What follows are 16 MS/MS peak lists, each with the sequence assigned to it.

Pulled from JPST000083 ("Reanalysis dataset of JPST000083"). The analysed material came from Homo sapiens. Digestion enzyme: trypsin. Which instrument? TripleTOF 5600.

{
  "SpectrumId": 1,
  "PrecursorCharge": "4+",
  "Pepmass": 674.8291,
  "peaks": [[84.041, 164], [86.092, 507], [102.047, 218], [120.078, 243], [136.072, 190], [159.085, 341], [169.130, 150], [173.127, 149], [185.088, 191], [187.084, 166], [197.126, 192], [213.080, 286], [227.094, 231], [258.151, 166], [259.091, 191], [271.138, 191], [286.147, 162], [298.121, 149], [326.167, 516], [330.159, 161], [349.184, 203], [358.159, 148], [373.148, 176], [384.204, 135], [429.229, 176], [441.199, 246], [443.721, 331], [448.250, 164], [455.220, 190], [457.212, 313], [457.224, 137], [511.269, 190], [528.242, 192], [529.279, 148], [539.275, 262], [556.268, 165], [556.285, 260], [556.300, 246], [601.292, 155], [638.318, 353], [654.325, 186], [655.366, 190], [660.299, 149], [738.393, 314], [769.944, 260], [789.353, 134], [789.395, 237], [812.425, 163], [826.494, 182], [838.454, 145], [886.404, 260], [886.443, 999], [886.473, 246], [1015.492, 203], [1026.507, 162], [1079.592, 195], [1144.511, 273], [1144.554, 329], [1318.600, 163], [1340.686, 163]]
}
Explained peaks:
y3	349.18
y4	448.25
y7	789.40
y8	886.44
y8++	443.72
y9	1015.49
y10	1144.51
b4	457.22
b5	556.29
b6	655.37
b6-NH3	638.32
b7-H2O	738.39
b8-NH3	838.45
a4	429.23
DPVE internal	441.20
PVEE internal	455.22
PEVM internal	457.21
Candidate: VWGNVVTVEWADPVEEPDPEVMAK
Confidence in the match: 90%
Lower-ranked matches: n/a
Share of listed intensity explained: 35%
Source protein: Heterogeneous nuclear ribonucleoprotein R (HNRNPR, O43390)
Position in protein: 316-339
Neutral mass: 2695.287 Da

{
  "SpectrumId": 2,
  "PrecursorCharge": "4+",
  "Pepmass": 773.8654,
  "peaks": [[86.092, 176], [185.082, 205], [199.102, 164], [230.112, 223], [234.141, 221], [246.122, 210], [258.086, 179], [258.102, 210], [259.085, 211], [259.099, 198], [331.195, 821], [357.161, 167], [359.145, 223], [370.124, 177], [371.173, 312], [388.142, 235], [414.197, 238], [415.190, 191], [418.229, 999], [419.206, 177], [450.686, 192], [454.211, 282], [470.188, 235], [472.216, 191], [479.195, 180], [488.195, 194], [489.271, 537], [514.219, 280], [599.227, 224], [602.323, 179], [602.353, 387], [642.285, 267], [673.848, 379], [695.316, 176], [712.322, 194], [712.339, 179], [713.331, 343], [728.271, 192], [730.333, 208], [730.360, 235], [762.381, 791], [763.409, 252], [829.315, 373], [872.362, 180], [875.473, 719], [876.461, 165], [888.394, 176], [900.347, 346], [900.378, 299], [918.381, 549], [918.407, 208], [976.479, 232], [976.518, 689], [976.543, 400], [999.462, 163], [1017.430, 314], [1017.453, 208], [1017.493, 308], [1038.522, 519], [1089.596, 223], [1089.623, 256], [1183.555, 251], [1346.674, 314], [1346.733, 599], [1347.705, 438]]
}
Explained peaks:
y2	234.14
y3	331.20
y4	418.23
y5	489.27
y6	602.35
y7	762.38
y8	875.47
y9	976.52
y10	1089.60
y12	1346.67
y12++	673.85
y20++	1038.52
b2	230.11
b4	488.20
b8	918.38
b9	1017.43
b4-H2O	470.19
b5-H2O	599.23
b6-H2O	728.27
b7-H2O	829.32
b8-H2O	900.35
PC(cam)L internal	371.17
PTSQ internal	414.20
Candidate: TQEEEETAVPTSQGTGTPC(cam)LTLC(cam)LASPSK
Confidence in the match: 99%
Lower-ranked matches: n/a
Share of listed intensity explained: 50%
Source protein: LINE-1 type transposase domain-containing protein 1 (L1TD1, Q5T7N2)
Position in protein: 532-560
Neutral mass: 3091.432 Da

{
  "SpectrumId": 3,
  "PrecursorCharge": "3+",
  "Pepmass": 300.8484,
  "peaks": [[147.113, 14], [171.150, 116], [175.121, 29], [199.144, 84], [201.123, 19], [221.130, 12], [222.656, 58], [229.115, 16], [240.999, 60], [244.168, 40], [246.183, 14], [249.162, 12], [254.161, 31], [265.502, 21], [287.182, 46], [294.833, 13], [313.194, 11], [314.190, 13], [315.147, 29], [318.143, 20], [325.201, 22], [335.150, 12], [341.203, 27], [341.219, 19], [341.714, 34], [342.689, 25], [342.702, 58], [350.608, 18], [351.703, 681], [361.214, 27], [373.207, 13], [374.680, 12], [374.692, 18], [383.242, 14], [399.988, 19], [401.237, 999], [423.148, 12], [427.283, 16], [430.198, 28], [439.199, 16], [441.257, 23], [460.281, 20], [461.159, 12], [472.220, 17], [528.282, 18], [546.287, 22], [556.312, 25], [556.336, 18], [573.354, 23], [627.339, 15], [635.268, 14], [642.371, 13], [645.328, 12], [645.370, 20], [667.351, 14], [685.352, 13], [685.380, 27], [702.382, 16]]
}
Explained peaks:
y1	175.12
y3++	222.66
y4	573.35
y4++	287.18
y5++	351.70
y6++	401.24
b2	199.14
y2-NH3	314.19
y3-NH3	427.28
y4-NH3	556.34
y5-NH3	685.38
y5-H2O++	342.69
a2	171.15
EEIR internal	528.28
Candidate: VVEEIRR
Confidence in the match: 99%
Lower-ranked matches: n/a
Share of listed intensity explained: 71%
Source protein: Peroxisomal multifunctional enzyme type 2 (HSD17B4, P51659)
Position in protein: 58-64
Neutral mass: 899.523 Da

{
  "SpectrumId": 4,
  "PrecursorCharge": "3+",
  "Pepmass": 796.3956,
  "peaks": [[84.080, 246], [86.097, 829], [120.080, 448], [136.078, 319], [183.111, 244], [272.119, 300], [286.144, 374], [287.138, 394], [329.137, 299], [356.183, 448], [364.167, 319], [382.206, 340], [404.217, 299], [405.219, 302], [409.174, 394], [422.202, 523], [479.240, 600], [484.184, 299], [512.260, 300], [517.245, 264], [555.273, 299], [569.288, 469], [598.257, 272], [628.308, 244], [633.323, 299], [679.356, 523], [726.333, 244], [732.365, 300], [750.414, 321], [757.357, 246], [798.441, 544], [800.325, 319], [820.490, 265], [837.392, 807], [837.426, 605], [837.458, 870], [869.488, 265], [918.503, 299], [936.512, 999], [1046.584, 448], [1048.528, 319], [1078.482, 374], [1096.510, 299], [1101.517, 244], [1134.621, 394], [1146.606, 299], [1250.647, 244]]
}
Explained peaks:
y5	479.24
y7	679.36
y8	750.41
y9	837.43
y10	936.51
b3	405.22
b9	1096.51
y4-H2O	404.22
y10-H2O	918.50
y12-NH3	1146.61
b9-H2O	1078.48
immonium K-NH3	84.08
immonium L/I	86.10
immonium F	120.08
immonium Y	136.08
Candidate: QLYPSC(cam)SFIQNLVSASLGSTSK
Confidence in the match: 90%
Lower-ranked matches: n/a
Share of listed intensity explained: 37%
Source protein: Baculoviral IAP repeat-containing protein 2 (BIRC2, Q13490)
Position in protein: 105-126
Neutral mass: 2386.165 Da

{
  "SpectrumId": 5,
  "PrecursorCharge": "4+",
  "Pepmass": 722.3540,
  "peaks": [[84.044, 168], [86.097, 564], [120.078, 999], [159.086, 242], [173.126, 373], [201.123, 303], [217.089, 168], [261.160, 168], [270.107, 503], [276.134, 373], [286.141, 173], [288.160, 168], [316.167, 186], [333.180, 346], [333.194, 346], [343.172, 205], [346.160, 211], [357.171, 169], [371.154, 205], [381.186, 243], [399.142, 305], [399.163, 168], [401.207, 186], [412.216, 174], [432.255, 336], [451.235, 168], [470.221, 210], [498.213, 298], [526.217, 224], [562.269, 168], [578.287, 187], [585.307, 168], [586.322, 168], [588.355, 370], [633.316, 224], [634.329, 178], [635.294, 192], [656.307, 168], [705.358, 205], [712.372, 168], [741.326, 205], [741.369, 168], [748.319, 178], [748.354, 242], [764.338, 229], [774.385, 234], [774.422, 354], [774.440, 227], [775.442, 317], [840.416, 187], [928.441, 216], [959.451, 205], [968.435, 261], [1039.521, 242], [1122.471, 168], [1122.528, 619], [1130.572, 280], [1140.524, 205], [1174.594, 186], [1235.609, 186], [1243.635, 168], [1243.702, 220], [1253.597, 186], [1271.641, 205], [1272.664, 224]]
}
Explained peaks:
y2	333.19
y3	432.26
y5	588.36
y6	774.42
y10	1174.59
y11	1271.64
b6	741.33
b11	1140.52
y2-NH3	316.17
b11-H2O	1122.53
b11-NH3++	562.27
b12-H2O	1235.61
PGD internal	270.11
VWG internal	343.17
immonium E-H2O	84.04
immonium L/I	86.10
immonium F	120.08
Candidate: TSQTWHGGIATIFQSPGDEVWGVVWK
Confidence in the match: 90%
Lower-ranked matches: n/a
Share of listed intensity explained: 36%
Source protein: Gamma-glutamylcyclotransferase (GGCT, O75223)
Position in protein: 60-85
Neutral mass: 2885.387 Da

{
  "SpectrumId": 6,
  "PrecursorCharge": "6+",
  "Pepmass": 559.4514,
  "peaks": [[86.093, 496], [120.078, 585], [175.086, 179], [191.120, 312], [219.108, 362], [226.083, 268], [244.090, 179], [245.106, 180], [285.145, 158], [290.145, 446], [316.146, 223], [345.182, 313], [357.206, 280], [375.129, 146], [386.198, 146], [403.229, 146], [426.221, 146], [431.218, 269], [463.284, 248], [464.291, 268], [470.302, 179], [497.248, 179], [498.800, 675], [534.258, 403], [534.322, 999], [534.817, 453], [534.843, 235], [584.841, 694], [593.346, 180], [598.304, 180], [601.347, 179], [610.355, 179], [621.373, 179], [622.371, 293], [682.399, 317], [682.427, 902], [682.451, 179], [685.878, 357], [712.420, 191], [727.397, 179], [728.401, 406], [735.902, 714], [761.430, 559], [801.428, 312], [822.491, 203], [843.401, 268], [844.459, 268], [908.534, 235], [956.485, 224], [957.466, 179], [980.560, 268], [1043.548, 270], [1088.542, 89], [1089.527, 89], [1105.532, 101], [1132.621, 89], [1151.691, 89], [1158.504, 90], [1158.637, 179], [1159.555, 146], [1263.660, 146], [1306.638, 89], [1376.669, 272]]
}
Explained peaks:
y6	682.43
y8++	463.28
y9++	498.80
y10++	534.32
y11++	584.84
y14++	735.90
y15++	801.43
b3	290.15
b10	1132.62
b12	1376.67
y4-H2O	470.30
y8-NH3	908.53
y14-NH3++	727.40
a2	191.12
immonium F	120.08
Candidate: AFAMIIDKLEEDISSSMTNSTAASRPPVTLR
Confidence in the match: 90%
Lower-ranked matches: n/a
Share of listed intensity explained: 39%
Source protein: Poly(rC)-binding protein 2 (PCBP2, Q15366)
Position in protein: 71-101
Neutral mass: 3350.665 Da

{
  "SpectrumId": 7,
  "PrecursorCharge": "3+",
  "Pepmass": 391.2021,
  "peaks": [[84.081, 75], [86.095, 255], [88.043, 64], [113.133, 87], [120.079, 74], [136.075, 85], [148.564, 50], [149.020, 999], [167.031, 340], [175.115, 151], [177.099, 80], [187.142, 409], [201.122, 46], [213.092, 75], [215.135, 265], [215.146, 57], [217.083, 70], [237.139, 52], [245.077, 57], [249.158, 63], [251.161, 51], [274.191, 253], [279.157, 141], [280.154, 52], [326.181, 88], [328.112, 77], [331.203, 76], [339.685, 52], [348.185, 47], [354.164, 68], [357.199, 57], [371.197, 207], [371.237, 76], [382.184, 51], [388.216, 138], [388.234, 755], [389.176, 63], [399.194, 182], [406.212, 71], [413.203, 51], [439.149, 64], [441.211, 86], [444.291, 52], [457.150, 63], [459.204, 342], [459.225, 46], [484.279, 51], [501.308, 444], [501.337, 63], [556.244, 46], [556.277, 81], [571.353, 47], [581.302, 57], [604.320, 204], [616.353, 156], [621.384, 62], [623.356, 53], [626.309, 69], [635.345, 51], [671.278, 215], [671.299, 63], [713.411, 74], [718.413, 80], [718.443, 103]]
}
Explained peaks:
y1	175.12
y2	274.19
y3	388.23
y4	501.31
y4++	251.16
y5	616.35
y6++	357.20
b2	215.14
b4	459.20
b6	671.28
y3-NH3	371.20
y4-NH3	484.28
a2	187.14
ED internal	245.08
DPD internal	328.11
EDPD internal	457.15
immonium L/I	86.10
Candidate: TLEDPDLNVR
Confidence in the match: 99%
Lower-ranked matches: n/a
Share of listed intensity explained: 45%
Source protein: Cullin-associated NEDD8-dissociated protein 1 (CAND1, Q86VP6)
Position in protein: 1014-1023
Neutral mass: 1170.584 Da

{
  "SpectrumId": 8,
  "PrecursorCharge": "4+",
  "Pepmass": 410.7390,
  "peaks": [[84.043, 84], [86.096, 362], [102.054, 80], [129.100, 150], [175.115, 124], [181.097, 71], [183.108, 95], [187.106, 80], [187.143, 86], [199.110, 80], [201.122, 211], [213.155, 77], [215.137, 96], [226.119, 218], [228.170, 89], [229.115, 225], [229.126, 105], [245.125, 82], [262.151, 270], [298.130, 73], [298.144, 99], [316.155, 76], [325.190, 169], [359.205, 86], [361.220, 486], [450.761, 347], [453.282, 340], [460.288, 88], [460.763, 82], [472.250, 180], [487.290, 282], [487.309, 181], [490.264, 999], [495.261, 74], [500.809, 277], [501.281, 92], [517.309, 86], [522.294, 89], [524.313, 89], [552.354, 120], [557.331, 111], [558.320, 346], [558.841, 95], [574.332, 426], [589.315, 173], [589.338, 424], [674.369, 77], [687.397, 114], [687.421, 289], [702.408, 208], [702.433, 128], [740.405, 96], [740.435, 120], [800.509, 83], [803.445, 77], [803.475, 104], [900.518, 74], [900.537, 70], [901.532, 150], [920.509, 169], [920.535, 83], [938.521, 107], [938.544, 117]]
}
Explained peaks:
y2	262.15
y3	361.22
y4	490.26
y5	589.34
y6	702.41
y7	803.48
y8	900.52
y8++	450.76
y9++	501.28
b2	228.17
b4	453.28
b5	552.35
b7	740.44
b9	938.52
y2-NH3	245.13
y4-H2O	472.25
b9-H2O	920.51
b9-H2O++	460.76
b10-H2O++	517.31
TP-H2O internal	181.10
VS internal	187.11
TP internal	199.11
PQ internal	226.12
VPQ internal	325.19
immonium L/I	86.10
immonium E	102.05
Candidate: KVPQVSTPTLVEVSR
Confidence in the match: 99%
Lower-ranked matches: n/a
Share of listed intensity explained: 52%
Neutral mass: 1638.927 Da

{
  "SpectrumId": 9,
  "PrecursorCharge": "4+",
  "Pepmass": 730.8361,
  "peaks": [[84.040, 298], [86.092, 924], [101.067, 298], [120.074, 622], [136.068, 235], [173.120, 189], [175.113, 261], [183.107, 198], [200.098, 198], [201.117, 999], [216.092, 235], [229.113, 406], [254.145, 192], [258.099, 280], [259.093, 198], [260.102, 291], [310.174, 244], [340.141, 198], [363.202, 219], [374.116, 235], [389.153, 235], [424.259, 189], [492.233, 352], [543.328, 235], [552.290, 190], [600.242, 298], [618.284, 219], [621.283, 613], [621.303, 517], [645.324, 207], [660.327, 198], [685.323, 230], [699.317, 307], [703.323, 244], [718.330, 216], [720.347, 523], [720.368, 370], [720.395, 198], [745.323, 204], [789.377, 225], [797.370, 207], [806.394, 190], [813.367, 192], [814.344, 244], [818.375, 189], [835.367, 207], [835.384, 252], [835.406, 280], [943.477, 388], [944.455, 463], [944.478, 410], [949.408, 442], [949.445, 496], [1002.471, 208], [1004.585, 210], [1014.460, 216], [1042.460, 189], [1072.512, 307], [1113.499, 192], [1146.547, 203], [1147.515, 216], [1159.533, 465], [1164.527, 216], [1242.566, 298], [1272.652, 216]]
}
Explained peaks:
y3	363.20
y4	492.23
y5	621.28
y6	720.35
y7	835.38
y8	949.41
y10	1164.53
b9	1014.46
b11	1242.57
y6-NH3	703.32
b3-H2O	254.15
b15-H2O++	813.37
Candidate: VTAEDFVHDVEQSADISQNDVEETSR
Confidence in the match: 90%
Lower-ranked matches: n/a
Share of listed intensity explained: 19%
Source protein: Zinc finger protein 462 (ZNF462, Q96JM2)
Position in protein: 1543-1568
Neutral mass: 2919.315 Da

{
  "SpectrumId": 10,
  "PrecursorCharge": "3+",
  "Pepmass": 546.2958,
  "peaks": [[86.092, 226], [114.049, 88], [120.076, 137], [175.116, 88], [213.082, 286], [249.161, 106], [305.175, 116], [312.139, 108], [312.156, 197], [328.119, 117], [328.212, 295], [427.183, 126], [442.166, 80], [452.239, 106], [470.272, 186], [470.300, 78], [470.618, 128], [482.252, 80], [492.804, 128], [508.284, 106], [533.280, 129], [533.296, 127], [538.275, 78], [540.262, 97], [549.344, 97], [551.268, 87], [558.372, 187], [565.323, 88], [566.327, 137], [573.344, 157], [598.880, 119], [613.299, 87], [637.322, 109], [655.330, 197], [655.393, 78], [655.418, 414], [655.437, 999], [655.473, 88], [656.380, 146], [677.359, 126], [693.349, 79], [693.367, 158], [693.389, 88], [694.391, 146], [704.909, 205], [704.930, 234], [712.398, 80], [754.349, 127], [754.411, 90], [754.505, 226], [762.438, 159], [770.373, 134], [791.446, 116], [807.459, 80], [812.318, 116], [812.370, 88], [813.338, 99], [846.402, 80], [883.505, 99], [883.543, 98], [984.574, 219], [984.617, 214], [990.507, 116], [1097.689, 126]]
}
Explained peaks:
y1	175.12
y5	558.37
y6	655.42
y6++	328.21
y7	754.51
y8	883.54
y9	984.57
y9++	492.80
y10	1097.69
y10++	549.34
y11++	598.88
y12++	656.38
y13++	704.91
y14++	762.44
b7	754.35
y4-NH3	470.30
PDV internal	312.16
DPDV internal	427.18
PDVLTE internal	655.33
Candidate: (ac)-ADPDVLTEVPAALKR
Confidence in the match: 99%
Lower-ranked matches: n/a
Share of listed intensity explained: 34%
Source protein: General transcription factor IIE subunit 1 (GTF2E1, P29083)
Position in protein: 2-16
Neutral mass: 1635.866 Da

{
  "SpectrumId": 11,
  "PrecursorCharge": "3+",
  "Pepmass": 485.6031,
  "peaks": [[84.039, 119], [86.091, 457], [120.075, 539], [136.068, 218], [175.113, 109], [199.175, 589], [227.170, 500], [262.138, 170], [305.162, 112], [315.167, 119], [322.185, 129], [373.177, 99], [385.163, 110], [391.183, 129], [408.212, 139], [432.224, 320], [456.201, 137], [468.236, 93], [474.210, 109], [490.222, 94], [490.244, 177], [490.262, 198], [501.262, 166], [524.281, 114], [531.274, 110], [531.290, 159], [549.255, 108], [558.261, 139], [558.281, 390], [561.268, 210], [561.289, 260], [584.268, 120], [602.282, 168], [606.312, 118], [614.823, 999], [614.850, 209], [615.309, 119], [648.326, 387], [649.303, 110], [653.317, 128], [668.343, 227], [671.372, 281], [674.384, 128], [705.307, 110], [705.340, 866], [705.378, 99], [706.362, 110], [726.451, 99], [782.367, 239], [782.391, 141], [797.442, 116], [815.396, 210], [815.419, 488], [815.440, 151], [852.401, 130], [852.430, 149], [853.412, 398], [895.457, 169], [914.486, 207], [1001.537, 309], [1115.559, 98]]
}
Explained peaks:
y4	432.22
y5	531.29
y6	668.34
y7	815.42
y7++	408.21
y8	914.49
y9++	501.26
y10	1115.56
y10++	558.28
y11++	614.82
y12++	671.37
y11-NH3++	606.31
INS internal	315.17
Candidate: LLINSVFHVGAER
Confidence in the match: 99%
Lower-ranked matches: n/a
Share of listed intensity explained: 28%
Source protein: Protein Aster-A (GRAMD1A, Q96CP6)
Position in protein: 370-382
Neutral mass: 1453.787 Da

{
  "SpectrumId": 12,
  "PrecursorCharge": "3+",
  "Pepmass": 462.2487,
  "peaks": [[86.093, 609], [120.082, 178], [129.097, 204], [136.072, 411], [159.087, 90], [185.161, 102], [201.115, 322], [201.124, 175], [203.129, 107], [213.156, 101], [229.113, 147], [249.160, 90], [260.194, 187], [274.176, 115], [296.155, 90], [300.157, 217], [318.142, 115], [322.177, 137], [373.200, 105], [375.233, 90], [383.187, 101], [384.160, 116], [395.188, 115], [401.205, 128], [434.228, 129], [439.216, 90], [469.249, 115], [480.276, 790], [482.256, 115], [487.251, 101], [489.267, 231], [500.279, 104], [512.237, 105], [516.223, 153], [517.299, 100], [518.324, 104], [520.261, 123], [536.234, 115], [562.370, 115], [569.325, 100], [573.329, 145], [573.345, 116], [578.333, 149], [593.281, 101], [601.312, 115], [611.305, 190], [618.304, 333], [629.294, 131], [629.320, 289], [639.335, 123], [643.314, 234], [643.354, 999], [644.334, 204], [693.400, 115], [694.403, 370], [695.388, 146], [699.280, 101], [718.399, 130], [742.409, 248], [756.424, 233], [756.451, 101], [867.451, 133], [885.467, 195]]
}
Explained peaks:
y2	260.19
y4	480.28
y5	643.35
y5++	322.18
y6	756.42
y7	885.47
b2	213.16
b5	500.28
b6	629.32
b7	742.41
y7-H2O	867.45
y7-H2O++	434.23
b5-H2O	482.26
b6-H2O	611.31
a2	185.16
LGTE internal	401.21
Candidate: VLGTEELYGYLK
Confidence in the match: 99%
Lower-ranked matches: n/a
Share of listed intensity explained: 35%
Source protein: Casein kinase II subunit alpha' (CSNK2A2, P19784)
Position in protein: 249-260
Neutral mass: 1383.724 Da

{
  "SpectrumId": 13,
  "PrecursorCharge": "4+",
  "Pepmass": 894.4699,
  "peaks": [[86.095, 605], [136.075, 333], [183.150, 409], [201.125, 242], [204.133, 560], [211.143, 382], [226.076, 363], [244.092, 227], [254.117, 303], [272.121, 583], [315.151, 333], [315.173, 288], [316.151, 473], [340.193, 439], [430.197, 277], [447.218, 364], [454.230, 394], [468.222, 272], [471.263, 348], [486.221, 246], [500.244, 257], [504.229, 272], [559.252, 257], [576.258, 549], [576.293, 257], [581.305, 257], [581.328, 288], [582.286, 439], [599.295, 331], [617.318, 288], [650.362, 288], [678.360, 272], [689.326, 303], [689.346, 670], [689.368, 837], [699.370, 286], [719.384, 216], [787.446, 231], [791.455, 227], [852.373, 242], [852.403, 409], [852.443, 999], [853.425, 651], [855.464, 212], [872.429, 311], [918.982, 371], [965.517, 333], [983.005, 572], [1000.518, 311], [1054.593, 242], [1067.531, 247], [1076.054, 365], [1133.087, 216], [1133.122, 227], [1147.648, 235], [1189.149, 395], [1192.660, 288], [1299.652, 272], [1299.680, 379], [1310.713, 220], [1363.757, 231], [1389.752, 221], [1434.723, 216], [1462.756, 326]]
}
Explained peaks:
y2	204.13
y4	447.22
y5	576.26
y6	689.35
y7	852.40
y16++	983.01
b5	504.23
b6	617.32
y3-NH3	316.15
y4-NH3	430.20
y14-H2O++	853.43
y17-NH3++	1067.53
b3-H2O	272.12
b5-H2O	486.22
b6-H2O	599.30
b24-H2O++	1434.72
PIEN internal	454.23
PIENQ internal	582.29
immonium L/I	86.10
immonium Y	136.08
Candidate: TSTVDLPIENQLLWQIDREMLNLYIENEGK
Confidence in the match: 90%
Lower-ranked matches: n/a
Share of listed intensity explained: 38%
Source protein: Heat shock 70 kDa protein 4 (HSPA4, P34932)
Position in protein: 574-603
Neutral mass: 3573.850 Da

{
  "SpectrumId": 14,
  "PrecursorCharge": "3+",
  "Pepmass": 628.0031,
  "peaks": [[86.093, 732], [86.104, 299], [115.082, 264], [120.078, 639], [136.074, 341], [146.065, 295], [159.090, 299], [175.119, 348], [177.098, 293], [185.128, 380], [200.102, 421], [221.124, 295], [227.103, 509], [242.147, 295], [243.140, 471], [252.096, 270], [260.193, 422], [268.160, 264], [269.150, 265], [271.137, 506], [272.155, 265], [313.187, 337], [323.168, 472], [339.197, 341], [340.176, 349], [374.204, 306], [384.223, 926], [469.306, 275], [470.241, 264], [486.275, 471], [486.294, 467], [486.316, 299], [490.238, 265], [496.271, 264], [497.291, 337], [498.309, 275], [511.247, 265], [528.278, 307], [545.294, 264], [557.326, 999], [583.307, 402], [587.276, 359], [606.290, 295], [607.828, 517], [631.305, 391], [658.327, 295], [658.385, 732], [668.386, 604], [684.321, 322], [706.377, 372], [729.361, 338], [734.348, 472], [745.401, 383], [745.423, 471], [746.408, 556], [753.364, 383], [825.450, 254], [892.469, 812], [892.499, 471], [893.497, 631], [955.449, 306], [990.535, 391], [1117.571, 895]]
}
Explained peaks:
y2	260.19
y4	486.29
y5	557.33
y6	658.39
y7	745.40
y8	892.47
y10	1117.57
y11++	607.83
b3	200.10
b4	271.14
b5	384.22
b11	990.54
GAL internal	242.15
AGAL internal	313.19
PPQ internal	323.17
PPQF internal	470.24
immonium L/I	86.09
Candidate: AAGALLNGPPQFSTAPEIK
Confidence in the match: 99%
Lower-ranked matches: n/a
Share of listed intensity explained: 37%
Source protein: CCR4-NOT transcription complex subunit 3 (CNOT3, O75175)
Position in protein: 517-535
Neutral mass: 1880.987 Da

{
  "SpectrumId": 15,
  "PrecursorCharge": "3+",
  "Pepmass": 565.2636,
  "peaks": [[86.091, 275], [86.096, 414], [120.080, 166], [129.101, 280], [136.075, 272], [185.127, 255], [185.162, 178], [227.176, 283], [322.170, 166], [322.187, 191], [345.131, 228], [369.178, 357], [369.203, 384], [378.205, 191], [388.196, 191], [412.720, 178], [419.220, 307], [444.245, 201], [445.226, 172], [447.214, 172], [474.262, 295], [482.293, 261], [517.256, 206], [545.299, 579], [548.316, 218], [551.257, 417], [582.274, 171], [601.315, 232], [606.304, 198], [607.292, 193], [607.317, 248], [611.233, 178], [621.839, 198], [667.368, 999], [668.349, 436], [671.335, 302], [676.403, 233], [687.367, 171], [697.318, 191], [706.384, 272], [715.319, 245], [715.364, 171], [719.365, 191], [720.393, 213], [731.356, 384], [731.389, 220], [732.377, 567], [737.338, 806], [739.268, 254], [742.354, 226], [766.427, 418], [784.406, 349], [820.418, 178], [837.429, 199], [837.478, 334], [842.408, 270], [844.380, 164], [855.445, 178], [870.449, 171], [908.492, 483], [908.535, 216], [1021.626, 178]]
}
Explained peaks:
y2	322.19
y4	551.26
y5	737.34
y5++	369.18
b2	185.13
b7	715.32
b8	844.38
b7-H2O	697.32
immonium L/I	86.10
immonium F	120.08
Candidate: ALDQASEEIWNDFR
Confidence in the match: 90%
Lower-ranked matches: n/a
Share of listed intensity explained: 19%
Source protein: Methionine aminopeptidase 2 (METAP2, P50579)
Position in protein: 157-170
Neutral mass: 1692.769 Da

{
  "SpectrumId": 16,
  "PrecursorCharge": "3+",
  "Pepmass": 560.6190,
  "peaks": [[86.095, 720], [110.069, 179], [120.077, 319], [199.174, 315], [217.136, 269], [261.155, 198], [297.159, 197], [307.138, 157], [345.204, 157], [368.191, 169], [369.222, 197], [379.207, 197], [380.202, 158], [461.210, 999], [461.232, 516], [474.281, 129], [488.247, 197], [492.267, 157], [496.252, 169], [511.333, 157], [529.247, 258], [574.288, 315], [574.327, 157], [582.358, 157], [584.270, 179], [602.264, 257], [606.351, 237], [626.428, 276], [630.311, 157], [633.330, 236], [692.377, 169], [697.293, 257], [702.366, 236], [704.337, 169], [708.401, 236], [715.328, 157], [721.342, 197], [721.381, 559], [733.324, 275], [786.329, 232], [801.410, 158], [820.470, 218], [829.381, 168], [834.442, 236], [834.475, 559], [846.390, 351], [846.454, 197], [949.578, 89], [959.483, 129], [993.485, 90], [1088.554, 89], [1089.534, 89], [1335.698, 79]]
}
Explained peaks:
y2	307.14
y4	461.21
y5	574.29
y6	721.38
y7	834.44
y8++	474.28
b6	602.26
b7	733.32
b8	846.39
b9	959.48
y6-NH3	704.34
b6-H2O	584.27
b8-NH3	829.38
b10-H2O	1088.55
b10-NH3	1089.53
immonium L/I	86.10
immonium F	120.08
Candidate: IADTSNMLLFIPGC(cam)K
Confidence in the match: 90%
Lower-ranked matches: n/a
Share of listed intensity explained: 40%
Source protein: Sister chromatid cohesion protein DCC1 (DSCC1, Q9BVC3)
Position in protein: 85-99
Neutral mass: 1678.835 Da